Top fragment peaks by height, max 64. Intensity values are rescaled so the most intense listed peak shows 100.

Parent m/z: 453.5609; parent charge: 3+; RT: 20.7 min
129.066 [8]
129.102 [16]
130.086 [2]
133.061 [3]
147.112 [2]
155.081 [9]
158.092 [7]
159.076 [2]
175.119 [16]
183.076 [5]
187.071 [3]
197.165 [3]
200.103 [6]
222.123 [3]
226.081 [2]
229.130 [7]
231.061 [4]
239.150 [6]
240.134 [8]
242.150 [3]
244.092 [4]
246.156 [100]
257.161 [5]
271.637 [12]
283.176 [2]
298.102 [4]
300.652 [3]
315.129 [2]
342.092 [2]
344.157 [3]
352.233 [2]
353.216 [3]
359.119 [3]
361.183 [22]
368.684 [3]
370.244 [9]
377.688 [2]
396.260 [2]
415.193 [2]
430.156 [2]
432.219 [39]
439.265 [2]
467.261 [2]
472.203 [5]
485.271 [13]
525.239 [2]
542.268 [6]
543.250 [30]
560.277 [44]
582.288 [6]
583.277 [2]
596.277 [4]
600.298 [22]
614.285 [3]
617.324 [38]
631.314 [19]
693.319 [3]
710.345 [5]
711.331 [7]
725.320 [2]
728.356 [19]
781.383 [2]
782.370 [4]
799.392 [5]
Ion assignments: 158.092 is y1-NH3, 159.076 is internal AD-CO, 175.119 is y1, 187.071 is internal AD, 200.103 is internal QA, 229.130 is y2-NH3, 231.061 is internal DD, 239.150 is b2-H2O, 240.134 is b2-NH3, 242.150 is internal QL, 244.092 is internal DQ, 246.156 is y2, 257.161 is b2, 271.637 is y5-H2O(2+), 300.652 is b5(2+), 315.129 is internal DQA, 344.157 is y3-NH3, 352.233 is b3-H2O, 353.216 is b3-NH3, 359.119 is internal DDQ, 361.183 is y3, 370.244 is b3, 415.193 is y4-NH3, 430.156 is internal DDQA, 432.219 is y4, 467.261 is b4-H2O, 472.203 is internal QLDD, 485.271 is b4, 542.268 is y5-H2O, 543.250 is y5-NH3, 560.277 is y5, 582.288 is b5-H2O, 583.277 is b5-NH3, 600.298 is b5, 614.285 is y6-NH3, 631.314 is y6, 710.345 is b6-H2O, 711.331 is b6-NH3, 728.356 is b6, 781.383 is b7-H2O, 782.370 is b7-NH3, 799.392 is b7
Top hit: KQLDDQAQADAR (0.99)
Mods: none; Elemental formula: C54H91N19O22; Intensity explained: 80%; Cleavages seen: 10 of 11; Protein: SART-1 family protein DOT2 (AXG93_4776s1070, A0A176VUA6); Position in protein: 566-577; Taxon: Marchantia polymorpha; Precursor neutral mass: 1357.661 Da; Residues the ladder does not order: K1-Q2

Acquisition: The sample was taken from Marchantia polymorpha. Protease: trypsin. Setup: Orbitrap Exploris 480, HCD.